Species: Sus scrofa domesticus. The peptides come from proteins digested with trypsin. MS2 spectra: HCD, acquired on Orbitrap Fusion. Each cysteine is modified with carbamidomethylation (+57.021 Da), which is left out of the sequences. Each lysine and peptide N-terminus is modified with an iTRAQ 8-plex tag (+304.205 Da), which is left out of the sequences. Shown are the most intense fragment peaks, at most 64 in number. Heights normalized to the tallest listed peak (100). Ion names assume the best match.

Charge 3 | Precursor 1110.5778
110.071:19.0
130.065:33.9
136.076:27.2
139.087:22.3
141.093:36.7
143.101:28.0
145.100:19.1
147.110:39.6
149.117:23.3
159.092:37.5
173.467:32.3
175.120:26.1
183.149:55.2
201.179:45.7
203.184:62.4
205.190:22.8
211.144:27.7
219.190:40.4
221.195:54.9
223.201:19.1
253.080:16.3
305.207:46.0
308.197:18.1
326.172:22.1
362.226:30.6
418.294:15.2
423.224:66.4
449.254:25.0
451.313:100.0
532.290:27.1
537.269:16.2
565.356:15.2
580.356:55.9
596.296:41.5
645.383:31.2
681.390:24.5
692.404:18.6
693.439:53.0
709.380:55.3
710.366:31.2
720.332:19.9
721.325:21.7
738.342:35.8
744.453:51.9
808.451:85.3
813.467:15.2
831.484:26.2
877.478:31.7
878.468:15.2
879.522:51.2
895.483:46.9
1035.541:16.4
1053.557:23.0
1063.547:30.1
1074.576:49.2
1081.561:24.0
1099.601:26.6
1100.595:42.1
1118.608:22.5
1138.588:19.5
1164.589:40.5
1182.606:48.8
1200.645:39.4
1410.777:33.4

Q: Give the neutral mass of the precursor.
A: Neutral mass: 3328.712 Da; formula: (m/z − 1.00728) × 3.

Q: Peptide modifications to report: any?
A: Yes, the peptide carries oxidation on M3.

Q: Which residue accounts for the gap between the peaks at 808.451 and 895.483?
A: The observed gap, 87.032, agrees with the residue mass of serine (S), 87.032.

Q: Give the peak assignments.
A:
  451.313 y1 +K
  580.356 y2 +E
  693.439 y3 +L
  879.522 y4 +W
  1099.601 y6 +GY
  1200.645 y7 +T
  1410.777 y9 +PI
  1074.576 y17++
  362.226 b1 +G
  596.296 b3 +SM(ox)
  709.380 b4 +L
  808.451 b5 +V
  895.483 b6 +S
  1081.561 b7 +W
  1182.606 b8 +T
  645.383 b4-CH4SO
  744.453 b5-CH4SO
  831.484 b6-CH4SO
  877.478 b6-H2O
  1063.547 b7-H2O
  1118.608 b8-CH4SO
  1164.589 b8-H2O
  681.390 a4
  1053.557 a7
  308.197 internal PPL
  136.076 imm. Y
  159.092 imm. W

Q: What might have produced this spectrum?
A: GSM(ox)LVSWTPPLDNGGSPITGYWLEK
Est. probability: 0.99
Alternative assignments: none close

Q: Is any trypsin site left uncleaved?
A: None present.